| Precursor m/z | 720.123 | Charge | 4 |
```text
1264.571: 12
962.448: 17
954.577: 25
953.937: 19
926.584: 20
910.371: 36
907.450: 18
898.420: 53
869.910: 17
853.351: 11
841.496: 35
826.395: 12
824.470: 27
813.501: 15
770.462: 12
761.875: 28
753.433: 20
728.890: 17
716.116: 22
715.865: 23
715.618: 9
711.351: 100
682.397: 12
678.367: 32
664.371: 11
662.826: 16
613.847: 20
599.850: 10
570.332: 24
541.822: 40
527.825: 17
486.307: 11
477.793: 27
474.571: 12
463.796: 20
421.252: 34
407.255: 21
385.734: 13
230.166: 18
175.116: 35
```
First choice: [TMT6plex]-ARELAALQGSETPGK[TMT6plex]GGGSSSSSER (0.99)
Mods: a TMT 6/10/11-plex tag on the N-terminus and a TMT 6/10/11-plex tag on K15
Cleavages seen: 12 of 24
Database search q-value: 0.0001
Source protein: Muscarinic acetylcholine receptor M1 (Chrm1, P12657)
Taxon: Mus musculus
Order not fixed by the main ion series: A1-A5, G14-K15, G17-E24
Fragment assignments:
y1	175.116
y9	853.351
y10	910.371
y12++	662.826
y13++	711.351
y13+++	474.571
y14++	761.875
y15++	826.395
y16++	869.910
y17++	898.420
y18++	962.448
b5	770.462
b5++	385.734
b6	841.496
b6++	421.252
b7	954.577
b7++	477.793
b8++	541.822
b9++	570.332
b10++	613.847
b11++	678.367
b12++	728.890
y18-NH3++	953.937
b4-NH3	682.397
b5-NH3	753.433
b6-NH3	824.470
a6	813.501
a7	926.584
precursor-H2O++++	715.618
precursor-NH3++++	715.865
cleaved tag	230.166
precursor-NH3++++ isotope	716.116

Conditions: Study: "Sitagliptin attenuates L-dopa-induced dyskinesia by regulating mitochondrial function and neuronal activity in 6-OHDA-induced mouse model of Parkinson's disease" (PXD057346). Organism: Mus musculus. Peptides were produced with trypsin as the protease. Instrument used: Orbitrap Exploris 240. Fragmentation used: HCD.